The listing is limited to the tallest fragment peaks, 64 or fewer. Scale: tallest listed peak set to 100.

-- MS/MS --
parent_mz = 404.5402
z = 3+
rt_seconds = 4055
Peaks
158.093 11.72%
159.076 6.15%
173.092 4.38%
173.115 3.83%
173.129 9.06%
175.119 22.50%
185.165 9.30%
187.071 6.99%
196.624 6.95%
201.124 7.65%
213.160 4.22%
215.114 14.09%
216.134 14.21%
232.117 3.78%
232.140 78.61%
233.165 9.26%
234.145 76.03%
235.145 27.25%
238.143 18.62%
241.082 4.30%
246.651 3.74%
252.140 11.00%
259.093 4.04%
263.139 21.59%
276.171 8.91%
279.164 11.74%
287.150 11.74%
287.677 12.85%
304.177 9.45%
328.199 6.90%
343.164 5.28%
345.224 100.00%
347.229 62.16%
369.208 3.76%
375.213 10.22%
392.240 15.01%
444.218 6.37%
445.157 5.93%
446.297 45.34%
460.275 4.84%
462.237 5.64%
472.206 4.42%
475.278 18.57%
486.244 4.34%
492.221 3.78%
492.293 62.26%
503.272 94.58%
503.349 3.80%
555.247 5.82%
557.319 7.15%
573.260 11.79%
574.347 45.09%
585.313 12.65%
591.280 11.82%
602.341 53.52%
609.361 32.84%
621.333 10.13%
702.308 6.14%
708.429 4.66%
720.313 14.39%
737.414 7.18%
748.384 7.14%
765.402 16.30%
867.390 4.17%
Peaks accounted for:
158.093 → y1-NH3
173.115 → y3^2
175.119 → y1
215.114 → y2-NH3
232.140 → y2
246.651 → y4^2
276.171 → b2
328.199 → y3-NH3
345.224 → y3
444.218 → b4-H2O
445.157 → internal-GEEE
462.237 → b4
492.293 → y4
573.260 → b5-H2O
591.280 → b5
621.333 → y5
702.308 → b6-H2O
720.313 → b6
867.390 → b7
Possible peptides: {"FKGEEEFLGR": "99%"}
PTMs: none | Molecular formula: C55H82N14O17 | Theoretical neutral mass: 1210.5982 Da | Matched intensity: 34% | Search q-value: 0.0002 | Precursor neutral mass: 1210.599 Da | Residues the ladder does not order: F1-K2, G3-E4
Probably co-isolated: FRAQVYVLSK (3+), giving y2 234.145, b2 304.177, y3 347.229, b3 375.213, y4 446.297, b4 503.272, b5 602.341, y5 609.361, y6 708.429, b6 765.402

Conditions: Biological source: Aquifex aeolicus. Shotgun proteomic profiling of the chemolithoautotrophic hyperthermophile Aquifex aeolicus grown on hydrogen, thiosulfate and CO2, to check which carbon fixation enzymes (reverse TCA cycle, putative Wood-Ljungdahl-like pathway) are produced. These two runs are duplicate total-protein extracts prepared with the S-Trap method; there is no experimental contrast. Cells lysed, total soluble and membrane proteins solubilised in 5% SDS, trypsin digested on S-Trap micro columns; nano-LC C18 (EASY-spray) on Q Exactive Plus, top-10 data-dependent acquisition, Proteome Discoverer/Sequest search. The sample: strain: VF5; material: cells; medium: SME mineral medium with H2/CO2 and thiosulfate; time: late exponential phase; extract: soluble fraction. Digestion of the proteins employed trypsin. Fragment ions were generated by HCD.